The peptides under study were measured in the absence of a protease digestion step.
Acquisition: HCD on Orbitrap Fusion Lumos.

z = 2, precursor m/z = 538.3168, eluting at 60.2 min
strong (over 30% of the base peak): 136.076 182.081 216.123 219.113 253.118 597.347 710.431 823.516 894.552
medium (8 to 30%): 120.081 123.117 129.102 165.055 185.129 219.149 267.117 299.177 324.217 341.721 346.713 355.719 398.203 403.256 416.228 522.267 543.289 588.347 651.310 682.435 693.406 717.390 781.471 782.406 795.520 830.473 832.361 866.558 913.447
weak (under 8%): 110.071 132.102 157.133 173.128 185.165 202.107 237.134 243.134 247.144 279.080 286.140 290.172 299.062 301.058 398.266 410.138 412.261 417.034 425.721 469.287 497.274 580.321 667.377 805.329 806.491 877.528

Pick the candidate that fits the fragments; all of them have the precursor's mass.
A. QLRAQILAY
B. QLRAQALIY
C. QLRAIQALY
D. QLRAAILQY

A.

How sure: very high, 99%
Matched peaks: 136.076: imm Y, 157.133: int(LA-CO), 182.081: y1, 185.129: int(LA), 253.118: y2, 290.172: b5-H2O++, 299.177: b5++, 346.713: b6-H2O++, 355.719: b6++, 403.256: b7-H2O++, 412.261: b7++, 469.287: b4, 580.321: b5-NH3, 597.347: b5, 682.435: a6, 693.406: b6-NH3, 710.431: b6, 795.520: a7, 806.491: b7-NH3, 823.516: b7, 866.558: a8, 877.528: b8-NH3, 894.552: b8
Probable second peptide in the scan: YMDAVVHEI, 2+, precursor 538.76. Ions: 132.102: y1, 398.203: y3, 410.138: b3, 497.274: y4, 667.377: y6, 782.406: y7, 913.447: y8